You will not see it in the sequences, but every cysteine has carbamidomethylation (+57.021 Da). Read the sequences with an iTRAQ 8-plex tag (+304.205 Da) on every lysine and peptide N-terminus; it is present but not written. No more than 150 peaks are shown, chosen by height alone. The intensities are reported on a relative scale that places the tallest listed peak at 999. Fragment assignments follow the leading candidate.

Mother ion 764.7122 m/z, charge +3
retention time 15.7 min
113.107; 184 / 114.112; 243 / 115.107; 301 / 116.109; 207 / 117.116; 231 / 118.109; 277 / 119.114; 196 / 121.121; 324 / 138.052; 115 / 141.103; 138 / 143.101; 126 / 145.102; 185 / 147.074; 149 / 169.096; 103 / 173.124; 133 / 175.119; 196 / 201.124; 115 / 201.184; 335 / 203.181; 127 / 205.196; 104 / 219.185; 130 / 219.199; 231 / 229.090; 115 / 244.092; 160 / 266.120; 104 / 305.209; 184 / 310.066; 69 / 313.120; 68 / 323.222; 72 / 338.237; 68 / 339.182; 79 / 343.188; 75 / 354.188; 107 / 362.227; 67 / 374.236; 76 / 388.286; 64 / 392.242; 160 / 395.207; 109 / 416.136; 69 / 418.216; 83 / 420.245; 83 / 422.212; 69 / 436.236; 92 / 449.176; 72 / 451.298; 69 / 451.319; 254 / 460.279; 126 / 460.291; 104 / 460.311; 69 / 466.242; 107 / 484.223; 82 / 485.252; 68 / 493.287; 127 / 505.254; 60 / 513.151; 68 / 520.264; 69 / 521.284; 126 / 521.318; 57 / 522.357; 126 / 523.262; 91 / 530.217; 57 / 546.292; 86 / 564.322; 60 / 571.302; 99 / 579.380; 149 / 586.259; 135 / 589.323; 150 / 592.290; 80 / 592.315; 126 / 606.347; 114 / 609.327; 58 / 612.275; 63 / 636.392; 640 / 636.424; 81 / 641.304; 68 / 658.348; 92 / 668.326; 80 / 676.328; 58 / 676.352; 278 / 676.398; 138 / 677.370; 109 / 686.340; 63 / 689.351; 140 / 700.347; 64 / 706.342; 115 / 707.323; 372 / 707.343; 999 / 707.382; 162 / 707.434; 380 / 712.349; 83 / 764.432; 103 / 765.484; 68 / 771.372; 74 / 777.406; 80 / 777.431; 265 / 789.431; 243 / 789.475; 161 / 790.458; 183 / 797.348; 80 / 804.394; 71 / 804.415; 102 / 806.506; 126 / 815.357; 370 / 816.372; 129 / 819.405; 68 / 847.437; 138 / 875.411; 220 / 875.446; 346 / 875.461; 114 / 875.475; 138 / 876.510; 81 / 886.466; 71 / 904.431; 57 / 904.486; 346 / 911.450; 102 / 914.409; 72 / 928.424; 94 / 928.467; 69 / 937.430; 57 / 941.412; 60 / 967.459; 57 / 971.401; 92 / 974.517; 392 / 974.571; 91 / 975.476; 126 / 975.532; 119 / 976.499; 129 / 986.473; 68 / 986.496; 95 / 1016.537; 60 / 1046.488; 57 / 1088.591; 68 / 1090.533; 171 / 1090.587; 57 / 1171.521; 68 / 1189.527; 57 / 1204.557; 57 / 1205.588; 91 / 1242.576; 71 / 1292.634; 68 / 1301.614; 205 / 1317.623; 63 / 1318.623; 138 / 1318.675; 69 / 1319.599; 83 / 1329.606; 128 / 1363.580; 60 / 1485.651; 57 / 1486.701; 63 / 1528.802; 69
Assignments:
mz,ion
113.107,tag reporter
114.112,tag reporter
115.107,tag reporter
116.109,tag reporter
117.116,tag reporter
118.109,tag reporter
119.114,tag reporter
121.121,tag reporter
175.119,y1
305.209,cleaved tag
392.242,b1
416.136,int NDAD
460.291,y4
493.287,a2
521.284,b2
564.322,a3
589.323,y5
592.315,b3
658.348,y6-H2O
676.352,y6
689.351,b4-H2O
700.347,y13-H2O++
707.343,b4
789.431,y7
804.394,b5
847.437,a6
875.446,b6
886.466,y8-H2O
904.486,y8
974.517,b7
1090.533,y10
1204.557,y11
1301.614,y12-NH3
1317.623,b10
1318.623,y12
1485.651,b12-H2O
Candidates, best first:
1. SEADPAVNNDADLSETAIR (99%)
Precursor error: -1.6 ppm
Matched intensity: 36%
Cleavages seen: 16 of 18
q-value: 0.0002
Observed mass: 2291.115 Da

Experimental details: Species: Arachis hypogaea. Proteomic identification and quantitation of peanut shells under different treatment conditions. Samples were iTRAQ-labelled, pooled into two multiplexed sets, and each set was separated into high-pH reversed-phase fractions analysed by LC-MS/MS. Proteins were cut into peptides with trypsin. Analysis was carried out on TripleTOF 5600.